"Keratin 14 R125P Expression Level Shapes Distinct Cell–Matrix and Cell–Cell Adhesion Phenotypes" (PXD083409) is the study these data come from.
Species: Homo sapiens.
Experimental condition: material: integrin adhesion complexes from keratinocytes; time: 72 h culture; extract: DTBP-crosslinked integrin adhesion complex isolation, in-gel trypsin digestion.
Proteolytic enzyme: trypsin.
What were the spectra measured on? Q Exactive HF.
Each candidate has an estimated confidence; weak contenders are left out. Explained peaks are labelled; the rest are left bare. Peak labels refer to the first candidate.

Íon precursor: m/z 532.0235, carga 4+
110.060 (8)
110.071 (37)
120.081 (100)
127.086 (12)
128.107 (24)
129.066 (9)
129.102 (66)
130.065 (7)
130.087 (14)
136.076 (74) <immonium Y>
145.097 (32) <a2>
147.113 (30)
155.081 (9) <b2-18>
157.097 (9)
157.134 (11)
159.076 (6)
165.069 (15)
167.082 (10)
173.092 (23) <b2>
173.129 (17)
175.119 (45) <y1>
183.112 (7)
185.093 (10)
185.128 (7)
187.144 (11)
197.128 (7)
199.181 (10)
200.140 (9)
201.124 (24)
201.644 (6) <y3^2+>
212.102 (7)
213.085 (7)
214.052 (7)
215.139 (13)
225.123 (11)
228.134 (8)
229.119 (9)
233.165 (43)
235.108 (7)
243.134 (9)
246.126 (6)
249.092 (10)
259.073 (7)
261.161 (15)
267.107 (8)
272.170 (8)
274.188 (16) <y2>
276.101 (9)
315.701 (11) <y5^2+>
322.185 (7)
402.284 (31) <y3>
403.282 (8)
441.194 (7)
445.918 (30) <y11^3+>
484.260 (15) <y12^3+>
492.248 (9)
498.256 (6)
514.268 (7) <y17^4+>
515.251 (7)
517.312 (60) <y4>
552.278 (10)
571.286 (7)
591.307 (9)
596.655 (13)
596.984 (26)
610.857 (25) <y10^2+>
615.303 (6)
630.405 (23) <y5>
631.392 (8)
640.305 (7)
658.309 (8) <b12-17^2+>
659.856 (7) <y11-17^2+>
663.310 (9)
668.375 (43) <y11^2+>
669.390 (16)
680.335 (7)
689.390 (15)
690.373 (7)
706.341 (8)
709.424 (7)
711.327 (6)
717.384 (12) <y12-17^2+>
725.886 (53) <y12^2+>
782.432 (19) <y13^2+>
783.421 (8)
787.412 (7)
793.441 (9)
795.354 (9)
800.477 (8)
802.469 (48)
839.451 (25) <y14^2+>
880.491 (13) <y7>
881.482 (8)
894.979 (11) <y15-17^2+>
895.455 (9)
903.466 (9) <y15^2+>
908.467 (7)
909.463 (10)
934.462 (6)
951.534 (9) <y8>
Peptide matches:
1) ATM[Oxidation]QNLN[Deamidated]DRLASYLDKVR [0.99]
PTMs: oxidation on M3 and deamidation on N7 | Chemical formula: C89H149N27O31S | Precursor mass error: +0.7 ppm | Intensity explained: 39% | Bonds covered: 15 of 17 | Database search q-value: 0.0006 | Measured neutral mass: 2124.065 Da | Order not shown by the fragments: R9-L10, S12-Y13